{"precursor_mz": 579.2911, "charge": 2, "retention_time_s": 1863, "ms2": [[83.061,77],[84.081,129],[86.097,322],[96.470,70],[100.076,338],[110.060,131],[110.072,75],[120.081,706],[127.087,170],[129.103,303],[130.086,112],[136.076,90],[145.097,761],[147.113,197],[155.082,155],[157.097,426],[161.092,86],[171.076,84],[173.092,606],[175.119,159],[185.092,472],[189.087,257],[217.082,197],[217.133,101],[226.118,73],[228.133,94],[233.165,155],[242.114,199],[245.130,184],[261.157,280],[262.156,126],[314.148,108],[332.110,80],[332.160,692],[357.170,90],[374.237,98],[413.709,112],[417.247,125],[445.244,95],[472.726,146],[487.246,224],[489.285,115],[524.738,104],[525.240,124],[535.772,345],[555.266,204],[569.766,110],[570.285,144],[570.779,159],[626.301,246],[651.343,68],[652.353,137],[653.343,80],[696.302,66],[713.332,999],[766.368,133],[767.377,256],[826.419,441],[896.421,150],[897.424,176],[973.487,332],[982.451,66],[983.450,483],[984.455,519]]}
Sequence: SPFISAHNER 99%
Formula: C50H76N16O16; Error: +4.4 ppm
Peak identities: 86.097 = Imm-L/I, 110.072 = Imm-H, 120.081 = Imm-F, 157.097 = a2, 175.119 = y1, 185.092 = b2, 217.133 = int. PF-CO, 245.130 = int. PF, 314.148 = b3-H2O, 332.160 = b3, 357.170 = y6++, 413.709 = y7++, 417.247 = a4, 445.244 = b4, 487.246 = y8++, 535.772 = y9++, 555.266 = y4, 570.285 = parent-H2O++, 570.779 = parent-NH3++, 626.301 = y5, 653.343 = int. PFISAH, 696.302 = y6-NH3, 713.332 = y6, 826.419 = y7, 973.487 = y8, 983.450 = b9, 984.455 = b9 M+1
Likely also present: ATSEDYNLNK, charge 2, m/z 577.77; its peaks: 147.113 = y1, 173.092 = b2, 261.157 = y2, 374.237 = y3, 651.343 = y5, 766.368 = y6, 982.451 = y8

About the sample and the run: The study covers Caenorhabditis briggsae and Pristionchus pacificus. The sample: material: whole animals (gravid adults); genotype: wild type; treatment: IgG control (rabbit IgG); time: adult; extract: immunoprecipitation. Proteins were subjected to digestion with trypsin. Acquisition details: instrument Q Exactive Plus, fragmentation HCD.